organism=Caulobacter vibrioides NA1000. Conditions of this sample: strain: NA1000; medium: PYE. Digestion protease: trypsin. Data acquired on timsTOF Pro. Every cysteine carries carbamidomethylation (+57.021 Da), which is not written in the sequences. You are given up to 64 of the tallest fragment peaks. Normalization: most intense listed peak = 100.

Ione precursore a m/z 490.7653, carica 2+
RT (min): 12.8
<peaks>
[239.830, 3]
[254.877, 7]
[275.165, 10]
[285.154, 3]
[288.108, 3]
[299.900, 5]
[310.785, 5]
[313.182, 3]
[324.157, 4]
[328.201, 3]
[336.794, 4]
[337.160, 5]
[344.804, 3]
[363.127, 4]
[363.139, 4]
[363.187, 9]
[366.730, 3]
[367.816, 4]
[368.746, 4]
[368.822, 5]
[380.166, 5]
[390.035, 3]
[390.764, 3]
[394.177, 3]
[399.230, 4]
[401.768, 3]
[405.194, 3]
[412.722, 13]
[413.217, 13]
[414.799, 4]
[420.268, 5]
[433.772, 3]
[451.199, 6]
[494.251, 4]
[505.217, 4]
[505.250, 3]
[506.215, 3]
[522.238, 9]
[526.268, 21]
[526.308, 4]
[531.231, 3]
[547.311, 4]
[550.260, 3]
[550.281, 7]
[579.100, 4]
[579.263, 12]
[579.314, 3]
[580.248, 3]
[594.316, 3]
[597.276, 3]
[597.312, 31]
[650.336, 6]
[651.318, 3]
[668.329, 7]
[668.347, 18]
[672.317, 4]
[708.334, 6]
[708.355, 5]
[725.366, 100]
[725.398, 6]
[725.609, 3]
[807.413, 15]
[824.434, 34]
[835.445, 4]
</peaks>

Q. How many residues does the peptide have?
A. Number of residues: 11.

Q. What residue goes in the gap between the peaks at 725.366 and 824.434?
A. Observed difference: 99.068. Matching residue: valine (V). Residue mass: 99.068.

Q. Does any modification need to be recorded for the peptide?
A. No modification to report.

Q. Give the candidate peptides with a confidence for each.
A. GVVGAANHAGK
Estimated confidence: high, 99%

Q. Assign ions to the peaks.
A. 725.366 y8, 824.434 y9, 597.312 y6, 526.268 y5, 668.347 y7, 807.413 y9-NH3, 412.722 y9^2, 363.187 y8^2, 708.334 y8-NH3, 380.166 internal NHAG, 651.318 y7-NH3, 313.182 b4

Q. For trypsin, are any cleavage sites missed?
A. Missed sites: 0.

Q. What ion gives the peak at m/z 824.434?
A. Ion: y9. m/z: 824.434. Corresponds to the last 9 residues (VGAANHAGK), charge 1+.

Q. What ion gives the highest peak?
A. At m/z 725.366: y8, corresponding to the last 8 residues (GAANHAGK), charge 1+.